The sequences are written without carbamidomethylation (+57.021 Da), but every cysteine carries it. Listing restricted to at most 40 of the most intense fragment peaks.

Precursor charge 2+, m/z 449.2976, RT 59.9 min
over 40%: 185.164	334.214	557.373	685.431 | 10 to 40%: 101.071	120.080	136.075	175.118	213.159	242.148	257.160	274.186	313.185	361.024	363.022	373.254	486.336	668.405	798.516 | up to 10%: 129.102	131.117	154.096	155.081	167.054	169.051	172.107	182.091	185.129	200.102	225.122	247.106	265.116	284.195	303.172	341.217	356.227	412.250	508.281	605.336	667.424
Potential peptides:
  VLQAIVVR, 99%
Calculated monoisotopic mass: 896.5807 Da
Precursor mass error: -0.1 ppm
Bond coverage: 7 of 7
Neutral mass: 896.581 Da
Order taken from the database: none
Explained peaks: 101.071 is imm. Q | 172.107 is int(QA-28) | 175.118 is y1 | 185.129 is int(AI) | 185.164 is a2 | 200.102 is int(QA) | 213.159 is b2 | 242.148 is int(LQ) | 257.160 is y2-17 | 274.186 is y2 | 284.195 is int(AIV) | 313.185 is int(LQA) | 341.217 is b3 | 356.227 is y3-17 | 373.254 is y3 | 412.250 is b4 | 486.336 is y4 | 557.373 is y5 | 668.405 is y6-17 | 685.431 is y6 | 798.516 is y7

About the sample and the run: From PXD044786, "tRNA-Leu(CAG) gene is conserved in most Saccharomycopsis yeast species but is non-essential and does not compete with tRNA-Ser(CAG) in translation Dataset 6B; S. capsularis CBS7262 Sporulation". Sample organism: Saccharomycopsis capsularis. Cells scraped from YM agar after 24 days at 25°C; PreOmics iST lysis and LysC/trypsin digestion, with or without iST pseudo-fractionation; nanoLC C18 with 60 or 180 min gradient; Q Exactive DDA top-12 HCD. The proteins underwent trypsin digestion. Note that the data were acquired on Q Exactive with HCD fragmentation.